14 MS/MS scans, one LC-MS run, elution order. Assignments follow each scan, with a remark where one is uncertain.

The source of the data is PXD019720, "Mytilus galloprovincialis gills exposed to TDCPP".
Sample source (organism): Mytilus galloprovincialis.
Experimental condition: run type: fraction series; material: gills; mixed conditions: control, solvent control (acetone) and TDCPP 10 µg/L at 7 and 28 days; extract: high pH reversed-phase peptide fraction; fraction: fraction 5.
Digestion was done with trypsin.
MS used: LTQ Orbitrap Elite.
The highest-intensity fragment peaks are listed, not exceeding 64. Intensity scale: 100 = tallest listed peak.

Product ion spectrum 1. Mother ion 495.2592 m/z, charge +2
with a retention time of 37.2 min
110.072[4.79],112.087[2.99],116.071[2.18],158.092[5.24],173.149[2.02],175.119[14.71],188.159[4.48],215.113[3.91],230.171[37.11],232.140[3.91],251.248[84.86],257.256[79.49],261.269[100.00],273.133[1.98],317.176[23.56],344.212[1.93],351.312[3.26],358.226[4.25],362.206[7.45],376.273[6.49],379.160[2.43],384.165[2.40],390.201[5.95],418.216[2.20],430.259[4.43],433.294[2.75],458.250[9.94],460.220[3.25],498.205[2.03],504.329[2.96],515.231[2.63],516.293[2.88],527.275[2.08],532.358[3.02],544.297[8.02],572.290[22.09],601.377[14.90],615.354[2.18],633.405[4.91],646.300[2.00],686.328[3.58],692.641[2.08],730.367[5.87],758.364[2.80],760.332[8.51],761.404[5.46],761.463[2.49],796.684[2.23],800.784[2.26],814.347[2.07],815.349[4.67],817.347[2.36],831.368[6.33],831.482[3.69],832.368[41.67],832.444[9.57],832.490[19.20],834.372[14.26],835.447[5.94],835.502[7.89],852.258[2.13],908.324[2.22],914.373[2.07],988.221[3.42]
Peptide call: [TMT6plex]-GGNNWGR (confidence 0.90)
PTMs: a TMT 6/10/11-plex tag on the N-terminus
Formula: C39[13C]4H65N14[15N]O12
Bonds covered: 5 of 6
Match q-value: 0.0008
Fragment matches:
112.087 immonium R-17
158.092 y1-17
175.119 y1
215.113 y2-17
232.140 y2
344.212 b2
418.216 y3
430.259 a3
458.250 b3
515.231 y4-17
544.297 a4
572.290 b4
646.300 y5
758.364 b5

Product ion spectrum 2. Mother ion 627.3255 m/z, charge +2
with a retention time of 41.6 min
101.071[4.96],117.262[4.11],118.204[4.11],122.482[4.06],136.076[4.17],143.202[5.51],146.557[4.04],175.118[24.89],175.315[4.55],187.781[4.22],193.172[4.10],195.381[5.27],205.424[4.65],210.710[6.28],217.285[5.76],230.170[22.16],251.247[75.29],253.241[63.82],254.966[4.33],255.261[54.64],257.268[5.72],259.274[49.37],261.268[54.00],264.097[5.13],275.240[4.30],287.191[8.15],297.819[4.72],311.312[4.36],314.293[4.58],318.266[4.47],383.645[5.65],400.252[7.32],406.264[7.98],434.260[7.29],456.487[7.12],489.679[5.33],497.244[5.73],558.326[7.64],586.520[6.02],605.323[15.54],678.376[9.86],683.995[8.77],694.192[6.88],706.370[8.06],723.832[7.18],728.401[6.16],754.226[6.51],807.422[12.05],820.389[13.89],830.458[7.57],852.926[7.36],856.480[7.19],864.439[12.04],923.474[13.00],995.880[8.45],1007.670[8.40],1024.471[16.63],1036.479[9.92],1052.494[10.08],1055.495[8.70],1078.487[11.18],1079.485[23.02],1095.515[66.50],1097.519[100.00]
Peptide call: [TMT6plex]-GFGNTTGSQR (confidence 0.90)
PTMs: a TMT 6/10/11-plex tag on the N-terminus
Formula: C49[13C]4H85N16[15N]O18
Bonds covered: 7 of 9
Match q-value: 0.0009
Fragment matches:
101.071 immonium Q
175.118 y1
230.170 intact tag
287.191 b1
406.264 a2
434.260 b2
605.323 b4
678.376 a5
706.370 b5
807.422 b6
820.389 y8
864.439 b7

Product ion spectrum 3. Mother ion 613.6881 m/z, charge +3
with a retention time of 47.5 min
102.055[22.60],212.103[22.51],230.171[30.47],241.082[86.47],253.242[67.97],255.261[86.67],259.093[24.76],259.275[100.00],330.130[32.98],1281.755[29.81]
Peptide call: [Acetyl]-SEAAPNPPK[TMT6plex]K[TMT6plex]SGR (confidence 0.60); other (confidence 0.40)
Fragment matches:
102.055 a1
230.171 intact tag
241.082 b2-18
259.093 b2
330.130 b3

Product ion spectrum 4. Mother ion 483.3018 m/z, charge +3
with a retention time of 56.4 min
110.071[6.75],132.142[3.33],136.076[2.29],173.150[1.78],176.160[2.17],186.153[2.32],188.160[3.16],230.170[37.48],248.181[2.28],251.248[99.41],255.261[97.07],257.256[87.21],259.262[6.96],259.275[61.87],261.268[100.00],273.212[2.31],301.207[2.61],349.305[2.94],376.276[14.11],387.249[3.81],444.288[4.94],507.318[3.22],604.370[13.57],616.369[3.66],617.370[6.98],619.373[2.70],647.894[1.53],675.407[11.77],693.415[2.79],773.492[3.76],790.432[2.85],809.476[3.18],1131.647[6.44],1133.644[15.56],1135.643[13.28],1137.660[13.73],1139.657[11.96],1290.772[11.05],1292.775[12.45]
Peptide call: [TMT6plex]-AK[TMT6plex]DAPMK[TMT6plex] (confidence 0.90)
PTMs: a TMT 6/10/11-plex tag on the N-terminus, a TMT 6/10/11-plex tag on K2 and a TMT 6/10/11-plex tag on K7
Formula: C56[13C]12H117N12[15N]3O16S
Bonds covered: 6 of 6
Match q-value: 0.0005
Fragment matches:
230.170 intact tag
273.212 a1
301.207 b1
376.276 y1
387.249 b3^2
507.318 y2
604.370 y3
675.407 y4
773.492 b3
790.432 y5

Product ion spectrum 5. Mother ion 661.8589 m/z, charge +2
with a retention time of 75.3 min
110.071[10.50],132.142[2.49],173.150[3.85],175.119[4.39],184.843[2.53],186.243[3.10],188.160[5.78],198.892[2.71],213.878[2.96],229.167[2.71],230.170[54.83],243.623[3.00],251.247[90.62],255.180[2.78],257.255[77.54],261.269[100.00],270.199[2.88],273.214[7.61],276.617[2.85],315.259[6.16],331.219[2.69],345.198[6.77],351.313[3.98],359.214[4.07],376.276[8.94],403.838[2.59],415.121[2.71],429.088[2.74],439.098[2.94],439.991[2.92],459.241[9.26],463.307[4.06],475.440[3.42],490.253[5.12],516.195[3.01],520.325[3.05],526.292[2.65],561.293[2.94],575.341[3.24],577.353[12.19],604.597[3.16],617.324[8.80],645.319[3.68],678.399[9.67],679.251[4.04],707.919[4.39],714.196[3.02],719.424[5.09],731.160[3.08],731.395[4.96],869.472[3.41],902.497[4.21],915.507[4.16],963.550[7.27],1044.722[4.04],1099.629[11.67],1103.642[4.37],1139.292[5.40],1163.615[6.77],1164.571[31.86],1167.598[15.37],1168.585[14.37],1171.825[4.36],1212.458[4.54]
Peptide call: [TMT6plex]-DNWTGGSK[TMT6plex] (confidence 0.90)
PTMs: a TMT 6/10/11-plex tag on the N-terminus and a TMT 6/10/11-plex tag on K8
Formula: C52[13C]8H93N13[15N]2O18
Bonds covered: 7 of 7
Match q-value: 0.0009
Fragment matches:
230.170 intact tag
345.198 b1
376.276 y1
459.241 b2
463.307 y2
520.325 y3
577.353 y4
617.324 a3
645.319 b3
678.399 y5

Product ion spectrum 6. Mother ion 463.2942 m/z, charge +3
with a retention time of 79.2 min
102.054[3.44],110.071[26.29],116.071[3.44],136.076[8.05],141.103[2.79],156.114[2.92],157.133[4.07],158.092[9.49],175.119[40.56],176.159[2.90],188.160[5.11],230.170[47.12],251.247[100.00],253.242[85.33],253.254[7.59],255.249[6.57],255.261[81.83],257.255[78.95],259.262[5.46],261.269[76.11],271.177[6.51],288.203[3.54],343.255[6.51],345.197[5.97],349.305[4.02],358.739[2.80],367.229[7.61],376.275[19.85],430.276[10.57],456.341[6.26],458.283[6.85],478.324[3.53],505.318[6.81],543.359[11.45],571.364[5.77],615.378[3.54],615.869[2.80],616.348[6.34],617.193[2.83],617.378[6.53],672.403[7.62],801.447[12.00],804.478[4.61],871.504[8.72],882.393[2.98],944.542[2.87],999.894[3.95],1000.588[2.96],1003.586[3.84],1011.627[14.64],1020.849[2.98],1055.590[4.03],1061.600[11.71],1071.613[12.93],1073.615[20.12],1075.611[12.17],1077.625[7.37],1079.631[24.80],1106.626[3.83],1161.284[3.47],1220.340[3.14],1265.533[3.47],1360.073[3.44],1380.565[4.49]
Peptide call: [TMT6plex]-K[TMT6plex]EEIAALR (confidence 0.80); [TMT6plex]-K[TMT6plex]EELAALR (confidence 0.10)
I/L variants: identical fragment masses.
Fragment matches (best match):
102.054 immonium E
158.092 y1-17
175.119 y1
230.170 intact tag
271.177 y2-17
288.203 y2
358.739 b2^2
430.276 y4
543.359 y5
672.403 y6
801.447 y7
1011.627 b5-18

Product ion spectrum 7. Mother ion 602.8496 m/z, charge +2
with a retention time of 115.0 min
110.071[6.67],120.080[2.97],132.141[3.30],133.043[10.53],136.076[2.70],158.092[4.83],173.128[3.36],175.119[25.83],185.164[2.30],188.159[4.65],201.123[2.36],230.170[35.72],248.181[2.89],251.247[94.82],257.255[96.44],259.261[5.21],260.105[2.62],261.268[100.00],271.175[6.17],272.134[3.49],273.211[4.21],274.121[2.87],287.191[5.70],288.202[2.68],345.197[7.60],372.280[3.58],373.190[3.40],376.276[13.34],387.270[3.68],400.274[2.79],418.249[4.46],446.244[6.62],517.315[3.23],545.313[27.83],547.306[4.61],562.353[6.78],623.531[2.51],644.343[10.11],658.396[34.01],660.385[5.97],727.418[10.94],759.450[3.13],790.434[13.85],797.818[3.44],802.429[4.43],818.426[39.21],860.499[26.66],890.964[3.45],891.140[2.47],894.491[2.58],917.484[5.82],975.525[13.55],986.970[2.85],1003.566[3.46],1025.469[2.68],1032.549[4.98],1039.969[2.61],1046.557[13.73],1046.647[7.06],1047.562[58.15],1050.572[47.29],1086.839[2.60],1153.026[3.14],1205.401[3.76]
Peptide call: [TMT6plex]-DTVLC[Carbamidomethyl]VIR (confidence 0.99)
PTMs: a TMT 6/10/11-plex tag on the N-terminus and carbamidomethylation on C5
Formula: C49[13C]4H94N13[15N]O15S
Bonds covered: 7 of 7
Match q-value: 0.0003
Fragment matches:
133.043 immonium C(cam)
158.092 y1-17
175.119 y1
230.170 intact tag
271.175 y2-17
288.202 y2
345.197 b1
373.190 internal VLC[Carbamidomethyl]
387.270 y3
418.249 a2
446.244 b2
517.315 a3
545.313 b3
547.306 y4
658.396 b4
660.385 y5
759.450 y6
790.434 a5
818.426 b5
860.499 y7

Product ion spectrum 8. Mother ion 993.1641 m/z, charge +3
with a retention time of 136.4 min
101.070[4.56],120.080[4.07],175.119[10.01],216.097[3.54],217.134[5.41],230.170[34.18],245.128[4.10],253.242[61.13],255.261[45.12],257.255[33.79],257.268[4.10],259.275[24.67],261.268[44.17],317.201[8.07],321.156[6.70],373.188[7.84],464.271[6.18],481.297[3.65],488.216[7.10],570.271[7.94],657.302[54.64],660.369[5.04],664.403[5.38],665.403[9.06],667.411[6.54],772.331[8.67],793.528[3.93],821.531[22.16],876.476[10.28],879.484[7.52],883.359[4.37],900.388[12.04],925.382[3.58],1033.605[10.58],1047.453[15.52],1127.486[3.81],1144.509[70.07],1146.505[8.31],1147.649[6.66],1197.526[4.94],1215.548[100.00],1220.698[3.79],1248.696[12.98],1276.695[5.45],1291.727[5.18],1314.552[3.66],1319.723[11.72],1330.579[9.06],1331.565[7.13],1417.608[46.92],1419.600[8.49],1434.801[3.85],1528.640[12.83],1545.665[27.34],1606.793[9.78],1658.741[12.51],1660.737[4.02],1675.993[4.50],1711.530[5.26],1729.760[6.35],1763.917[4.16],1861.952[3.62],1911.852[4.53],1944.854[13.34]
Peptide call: [TMT6plex]-SFK[TMT6plex]PDNTALQSDAPFQDSTMYR (confidence 0.99)
PTMs: a TMT 6/10/11-plex tag on the N-terminus and a TMT 6/10/11-plex tag on K3
Formula: C125[13C]8H203N31[15N]2O42S
Bonds covered: 18 of 21
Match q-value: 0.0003
Fragment matches:
101.070 immonium Q
120.080 immonium F
175.119 y1
216.097 internal NT
217.134 internal PF-28
230.170 intact tag
245.128 internal PF
317.201 b1
321.156 y2-17
373.188 internal PFQ
464.271 b2
488.216 internal PFQD
570.271 y4
657.302 y5
660.369 b8^2
772.331 y6
793.528 a3
821.531 b3
883.359 y7-17
900.388 y7
1033.605 b5
1047.453 y8
1127.486 y9-17
1144.509 y9
1147.649 b6
1197.526 y10-18
1215.548 y10
1220.698 a7
1248.696 b7
1319.723 b8
1330.579 y11
1417.608 y12
1528.640 y13-17
1545.665 y13
1658.741 y14
1729.760 y15
1944.854 y17

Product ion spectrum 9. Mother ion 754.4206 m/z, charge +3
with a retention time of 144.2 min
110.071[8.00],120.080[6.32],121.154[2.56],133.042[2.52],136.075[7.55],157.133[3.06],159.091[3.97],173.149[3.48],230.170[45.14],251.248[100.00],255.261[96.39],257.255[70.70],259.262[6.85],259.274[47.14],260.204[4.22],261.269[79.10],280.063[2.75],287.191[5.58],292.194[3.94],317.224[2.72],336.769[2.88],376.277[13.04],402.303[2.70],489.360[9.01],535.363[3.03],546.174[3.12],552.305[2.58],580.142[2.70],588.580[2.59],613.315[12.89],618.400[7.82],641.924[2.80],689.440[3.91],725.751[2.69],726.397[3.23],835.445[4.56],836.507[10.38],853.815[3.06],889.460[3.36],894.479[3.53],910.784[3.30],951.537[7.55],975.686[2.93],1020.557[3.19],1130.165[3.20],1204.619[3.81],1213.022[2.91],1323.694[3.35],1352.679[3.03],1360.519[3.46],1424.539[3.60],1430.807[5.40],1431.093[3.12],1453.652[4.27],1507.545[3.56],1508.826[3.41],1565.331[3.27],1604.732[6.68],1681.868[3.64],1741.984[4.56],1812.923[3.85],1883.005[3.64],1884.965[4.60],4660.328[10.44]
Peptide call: [TMT6plex]-GM[Oxidation]GADLYK[TMT6plex]DFAEIK[TMT6plex] (confidence 0.90)
PTMs: a TMT 6/10/11-plex tag on the N-terminus, oxidation on M2, a TMT 6/10/11-plex tag on K8 and a TMT 6/10/11-plex tag on K14
Formula: C94[13C]12H168N19[15N]3O29S
Bonds covered: 7 of 13
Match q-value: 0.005
Fragment matches:
120.080 immonium F
136.075 immonium Y
230.170 intact tag
287.191 b1
376.277 y1
489.360 y2
613.315 b5-64
618.400 y3
689.440 y4
726.397 b6-64
836.507 y5
889.460 b7-64
951.537 y6

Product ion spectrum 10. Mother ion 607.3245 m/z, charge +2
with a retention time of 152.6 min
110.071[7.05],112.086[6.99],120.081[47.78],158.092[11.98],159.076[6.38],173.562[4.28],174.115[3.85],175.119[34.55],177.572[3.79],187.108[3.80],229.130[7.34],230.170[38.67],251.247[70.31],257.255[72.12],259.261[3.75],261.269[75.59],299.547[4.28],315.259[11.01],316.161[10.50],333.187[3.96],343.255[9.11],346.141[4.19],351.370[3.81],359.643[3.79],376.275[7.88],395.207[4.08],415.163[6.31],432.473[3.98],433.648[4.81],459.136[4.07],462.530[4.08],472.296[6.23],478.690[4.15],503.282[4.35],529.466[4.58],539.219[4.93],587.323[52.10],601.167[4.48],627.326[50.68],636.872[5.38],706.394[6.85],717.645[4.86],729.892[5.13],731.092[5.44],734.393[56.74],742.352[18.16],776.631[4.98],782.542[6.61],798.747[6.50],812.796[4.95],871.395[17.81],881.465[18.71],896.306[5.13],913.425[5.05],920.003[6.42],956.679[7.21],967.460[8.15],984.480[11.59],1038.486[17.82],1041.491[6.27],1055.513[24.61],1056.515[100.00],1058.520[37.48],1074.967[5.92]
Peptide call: [TMT6plex]-IEDFFSAR (confidence 0.99)
PTMs: a TMT 6/10/11-plex tag on the N-terminus
Formula: C53[13C]4H85N12[15N]O16
Bonds covered: 6 of 7
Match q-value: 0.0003
Fragment matches:
112.086 immonium R-17
120.081 immonium F
158.092 y1-17
175.119 y1
229.130 y2-17
230.170 intact tag
315.259 a1
316.161 y3-17
333.187 y3
343.255 b1
472.296 b2
587.323 b3
627.326 y5
706.394 a4
734.393 b4
742.352 y6
871.395 y7
881.465 b5

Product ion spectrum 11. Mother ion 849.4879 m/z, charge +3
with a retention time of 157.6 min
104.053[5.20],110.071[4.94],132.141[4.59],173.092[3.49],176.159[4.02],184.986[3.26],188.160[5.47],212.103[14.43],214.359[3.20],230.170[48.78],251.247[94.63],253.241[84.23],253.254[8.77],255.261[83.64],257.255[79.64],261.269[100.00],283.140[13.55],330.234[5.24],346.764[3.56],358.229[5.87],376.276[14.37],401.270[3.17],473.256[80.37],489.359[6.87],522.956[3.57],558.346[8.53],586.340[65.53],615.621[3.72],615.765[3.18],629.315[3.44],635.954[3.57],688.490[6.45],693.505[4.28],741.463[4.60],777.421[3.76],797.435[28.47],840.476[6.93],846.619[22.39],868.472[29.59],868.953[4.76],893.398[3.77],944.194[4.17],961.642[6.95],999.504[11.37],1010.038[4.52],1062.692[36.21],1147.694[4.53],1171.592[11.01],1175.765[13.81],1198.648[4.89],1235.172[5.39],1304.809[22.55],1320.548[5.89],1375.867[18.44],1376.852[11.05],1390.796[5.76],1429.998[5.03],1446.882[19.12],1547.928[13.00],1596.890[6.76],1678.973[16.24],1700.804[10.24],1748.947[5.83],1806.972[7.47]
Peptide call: [TMT6plex]-QDLPNAMTAAEITDK[TMT6plex]LK[TMT6plex] (confidence 0.99)
PTMs: a TMT 6/10/11-plex tag on the N-terminus, a TMT 6/10/11-plex tag on K15 and a TMT 6/10/11-plex tag on K17
Formula: C103[13C]12H195N24[15N]3O34S
Bonds covered: 15 of 16
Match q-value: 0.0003
Fragment matches:
104.053 immonium M
230.170 intact tag
283.140 internal PNA
330.234 a1
358.229 b1
376.276 y1
473.256 b2
489.359 y2
558.346 a3
586.340 b3
797.435 b5
840.476 a6
846.619 y3
868.472 b6
961.642 y4
999.504 b7
1062.692 y5
1171.592 b9
1175.765 y6
1304.809 y7
1375.867 y8
1446.882 y9
1547.928 y10
1678.973 y11
1700.804 b14

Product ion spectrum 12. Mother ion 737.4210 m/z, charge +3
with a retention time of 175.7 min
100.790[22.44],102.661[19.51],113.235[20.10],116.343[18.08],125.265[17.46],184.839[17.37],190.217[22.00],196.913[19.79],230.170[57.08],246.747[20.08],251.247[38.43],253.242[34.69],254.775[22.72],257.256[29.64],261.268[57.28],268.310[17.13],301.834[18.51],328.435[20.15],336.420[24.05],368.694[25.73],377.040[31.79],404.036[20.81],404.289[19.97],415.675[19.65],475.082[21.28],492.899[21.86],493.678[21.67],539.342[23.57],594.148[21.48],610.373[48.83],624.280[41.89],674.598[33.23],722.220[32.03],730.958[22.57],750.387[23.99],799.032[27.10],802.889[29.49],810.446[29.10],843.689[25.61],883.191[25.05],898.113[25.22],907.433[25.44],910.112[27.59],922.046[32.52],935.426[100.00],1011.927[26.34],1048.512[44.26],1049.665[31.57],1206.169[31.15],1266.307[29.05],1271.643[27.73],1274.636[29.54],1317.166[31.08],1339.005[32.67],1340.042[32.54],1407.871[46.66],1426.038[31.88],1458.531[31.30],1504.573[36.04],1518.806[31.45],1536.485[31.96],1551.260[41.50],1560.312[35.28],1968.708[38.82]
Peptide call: [TMT6plex]-YDEPSNIIVLQVAYK[TMT6plex] (confidence 0.90)
PTMs: a TMT 6/10/11-plex tag on the N-terminus and a TMT 6/10/11-plex tag on K15
Formula: C97[13C]8H166N20[15N]2O29
Bonds covered: 5 of 14
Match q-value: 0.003
Fragment matches:
230.170 intact tag
539.342 y2
610.373 y3
907.433 a6
935.426 b6
1048.512 b7
1049.665 y7

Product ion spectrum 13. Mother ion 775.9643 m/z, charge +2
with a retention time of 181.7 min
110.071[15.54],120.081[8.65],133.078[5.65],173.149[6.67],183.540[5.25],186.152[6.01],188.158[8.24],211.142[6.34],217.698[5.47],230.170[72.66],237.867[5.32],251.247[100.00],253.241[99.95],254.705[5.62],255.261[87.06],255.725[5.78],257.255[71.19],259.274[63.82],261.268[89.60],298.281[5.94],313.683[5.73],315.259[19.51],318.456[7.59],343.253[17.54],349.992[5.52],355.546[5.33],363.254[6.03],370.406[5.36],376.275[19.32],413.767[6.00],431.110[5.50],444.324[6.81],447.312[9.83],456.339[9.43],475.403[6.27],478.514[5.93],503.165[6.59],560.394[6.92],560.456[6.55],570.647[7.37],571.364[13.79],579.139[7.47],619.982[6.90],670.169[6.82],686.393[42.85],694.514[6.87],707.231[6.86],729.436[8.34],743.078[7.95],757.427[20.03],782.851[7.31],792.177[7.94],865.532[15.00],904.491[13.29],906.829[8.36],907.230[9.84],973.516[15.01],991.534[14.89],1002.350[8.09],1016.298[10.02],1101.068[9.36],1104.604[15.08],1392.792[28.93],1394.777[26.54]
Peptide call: [TMT6plex]-LLDDAFSLAK[TMT6plex] (confidence 0.99)
PTMs: a TMT 6/10/11-plex tag on the N-terminus and a TMT 6/10/11-plex tag on K10
Formula: C66[13C]8H121N13[15N]2O20
Bonds covered: 9 of 9
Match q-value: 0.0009
Fragment matches:
120.081 immonium F
230.170 intact tag
315.259 a1
343.253 b1
376.275 y1
447.312 y2
456.339 b2
560.394 y3
571.364 b3
686.393 b4
729.436 a5
757.427 b5
865.532 y6
904.491 b6
973.516 b7-18
991.534 b7
1104.604 b8

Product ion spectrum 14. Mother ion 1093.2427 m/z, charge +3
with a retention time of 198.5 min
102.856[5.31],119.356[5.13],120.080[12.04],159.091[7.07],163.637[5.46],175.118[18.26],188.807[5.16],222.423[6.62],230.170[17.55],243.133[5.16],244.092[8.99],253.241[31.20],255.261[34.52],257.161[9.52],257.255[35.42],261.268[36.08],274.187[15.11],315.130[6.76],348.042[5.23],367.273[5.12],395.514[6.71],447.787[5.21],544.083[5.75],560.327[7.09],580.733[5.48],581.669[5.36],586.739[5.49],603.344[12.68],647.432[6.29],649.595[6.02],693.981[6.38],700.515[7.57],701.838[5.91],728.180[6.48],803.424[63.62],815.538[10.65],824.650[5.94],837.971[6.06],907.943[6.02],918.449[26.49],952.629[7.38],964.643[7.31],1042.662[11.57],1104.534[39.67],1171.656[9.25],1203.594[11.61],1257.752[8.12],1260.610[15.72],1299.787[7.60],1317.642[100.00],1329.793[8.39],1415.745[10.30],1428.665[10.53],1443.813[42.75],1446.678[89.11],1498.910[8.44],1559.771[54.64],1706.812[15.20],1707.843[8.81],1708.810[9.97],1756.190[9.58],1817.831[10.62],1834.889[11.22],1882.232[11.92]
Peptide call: [TMT6plex]-IK[TMT6plex]DLNSQADQFIEGGVWDAESLEVR (confidence 0.99)
PTMs: a TMT 6/10/11-plex tag on the N-terminus and a TMT 6/10/11-plex tag on K2
Formula: C139[13C]8H231N35[15N]2O47
Bonds covered: 17 of 24
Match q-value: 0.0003
Fragment matches:
120.080 immonium F
159.091 immonium W
175.118 y1
230.170 intact tag
243.133 internal IE
244.092 internal DQ
257.161 y2-17
274.187 y2
315.130 internal QAD
603.344 y5
700.515 b2
803.424 y7
815.538 b3
918.449 y8
1042.662 b5
1104.534 y9
1203.594 y10
1257.752 b7
1260.610 y11
1317.642 y12
1428.665 y13-18
1443.813 b9
1446.678 y13
1559.771 y14
1706.812 y15
1834.889 y16